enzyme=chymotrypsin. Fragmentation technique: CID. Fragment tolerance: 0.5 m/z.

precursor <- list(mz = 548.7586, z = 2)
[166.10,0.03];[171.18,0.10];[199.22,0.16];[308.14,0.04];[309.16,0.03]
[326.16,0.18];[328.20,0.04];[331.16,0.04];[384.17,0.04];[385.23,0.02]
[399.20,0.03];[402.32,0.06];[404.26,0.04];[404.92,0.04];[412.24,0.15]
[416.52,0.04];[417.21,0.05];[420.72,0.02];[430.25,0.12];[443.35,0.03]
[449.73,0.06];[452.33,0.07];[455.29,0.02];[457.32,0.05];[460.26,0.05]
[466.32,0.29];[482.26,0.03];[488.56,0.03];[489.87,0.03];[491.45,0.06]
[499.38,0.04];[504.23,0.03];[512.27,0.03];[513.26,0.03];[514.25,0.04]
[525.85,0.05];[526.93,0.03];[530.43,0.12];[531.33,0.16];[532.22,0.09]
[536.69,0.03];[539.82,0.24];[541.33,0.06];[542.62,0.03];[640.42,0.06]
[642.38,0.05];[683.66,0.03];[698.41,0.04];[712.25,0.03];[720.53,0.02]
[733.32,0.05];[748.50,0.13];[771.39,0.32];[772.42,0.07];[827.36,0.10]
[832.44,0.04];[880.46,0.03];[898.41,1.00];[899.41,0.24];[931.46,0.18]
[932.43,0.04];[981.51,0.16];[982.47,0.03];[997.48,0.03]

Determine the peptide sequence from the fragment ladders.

For the precursor at m/z 548.7586 in charge state 2+, the neutral mass is 1095.503 Da.

y series, C-terminal end first, starting from the mass of water plus a proton (19.018):
y1 166.10: +147.08 = F
y2 326.16: +160.06 = C(+57.02)
y3 455.29: +129.13 = E
y5 712.25: +256.96 = a gap that could be A + W, or C(+57.02) + P, or E + K/Q, or R + T
y6 827.36: +115.11 = D
y7 898.41: +71.05 = A
y8 997.48: +99.07 = V
Remaining mass between the last y ion and MH+: 99.03 = V

Reading the b ions from the N-terminus, with a proton (1.007) as the start:
b2 199.22: +198.21 = a gap that could be P + T, or V + V
b ion 541.33: +342.11 = a gap that could be R + W
b ion 642.38: +101.05 = T
b ion 771.39: +129.01 = E
b ion 931.46: +160.07 = C(+57.02)
Last b -> MH+ - H2O (whole peptide): 147.04 = F

The complement of y 712.25 lies 156.06 from b 541.33: R

The peptide matched here is VVADRTEC(+57.02)F; its mass is calculated as 1095.502 Da.

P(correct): 99%
Explained peaks:
166.10  y1+
326.16  y2+
455.29  y3+
712.25  y5+
827.36  y6+
898.41  y7+
449.73  y7++
997.48  y8+
199.22  b2+
541.33  b5+
642.38  b6+
771.39  b7+
931.46  b8+
466.32  b8++
308.14  y2-H2O+
880.46  y7-H2O+
171.18  a2+
539.82  prec-H2O++
772.42  b7+ isotope
899.41  y7+ isotope
932.43  b8+ isotope